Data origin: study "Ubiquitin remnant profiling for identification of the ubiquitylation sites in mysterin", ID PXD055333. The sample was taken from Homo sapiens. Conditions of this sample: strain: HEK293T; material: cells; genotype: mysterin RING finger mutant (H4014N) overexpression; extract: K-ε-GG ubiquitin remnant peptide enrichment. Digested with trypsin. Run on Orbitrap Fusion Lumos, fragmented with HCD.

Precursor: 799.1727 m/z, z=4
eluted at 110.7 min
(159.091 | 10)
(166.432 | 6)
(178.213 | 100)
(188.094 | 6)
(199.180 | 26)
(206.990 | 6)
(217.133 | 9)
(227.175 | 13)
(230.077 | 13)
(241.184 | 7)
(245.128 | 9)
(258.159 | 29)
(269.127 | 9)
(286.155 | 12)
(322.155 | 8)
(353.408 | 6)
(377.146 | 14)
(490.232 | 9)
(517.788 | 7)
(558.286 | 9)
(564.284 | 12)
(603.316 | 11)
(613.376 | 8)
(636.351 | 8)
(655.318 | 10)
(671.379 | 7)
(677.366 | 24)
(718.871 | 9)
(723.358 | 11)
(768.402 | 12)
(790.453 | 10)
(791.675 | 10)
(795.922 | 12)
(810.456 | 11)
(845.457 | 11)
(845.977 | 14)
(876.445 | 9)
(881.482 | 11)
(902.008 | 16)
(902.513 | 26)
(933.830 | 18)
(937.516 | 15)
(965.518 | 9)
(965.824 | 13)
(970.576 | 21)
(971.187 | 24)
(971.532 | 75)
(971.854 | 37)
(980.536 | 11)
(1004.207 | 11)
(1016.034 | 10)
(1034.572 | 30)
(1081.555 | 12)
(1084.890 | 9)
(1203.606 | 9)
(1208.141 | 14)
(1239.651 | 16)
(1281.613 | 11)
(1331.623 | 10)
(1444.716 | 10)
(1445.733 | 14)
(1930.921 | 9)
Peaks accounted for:
m/z 322.155: y2 +M(+15.99)R
m/z 564.284: y4 +IE
m/z 677.366: y5 +L
m/z 790.453: y6 +I
m/z 937.516: y7 +F
m/z 1034.572: y8 +P
m/z 517.788: y8++
m/z 1239.651: y21++
m/z 227.175: b2 +LL
m/z 603.316: b5 +DNF
m/z 970.576: y8-CH4SO
m/z 1930.921: b17-NH3
m/z 199.180: a2
m/z 377.146: internal DNF
m/z 490.232: internal LDNF
m/z 159.091: imm. W
Assignment: LLDNFIPGWLNHGMHTTVLPFILIEM(+15.99)R, probability 0.90
PTMs: oxidation on M26
Theoretical neutral mass: 3192.6617 Da
Share of listed intensity explained: 25%
Cleavages seen: 9 of 26
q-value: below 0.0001
Protein: Androgen-induced gene 1 protein (AIG1, Q9NVV5)
Protein positions: 120-146
Precursor neutral mass: 3192.662 Da
Residues the ladder does not order: D3-F5, P7-L19, I24-E25, M26-R27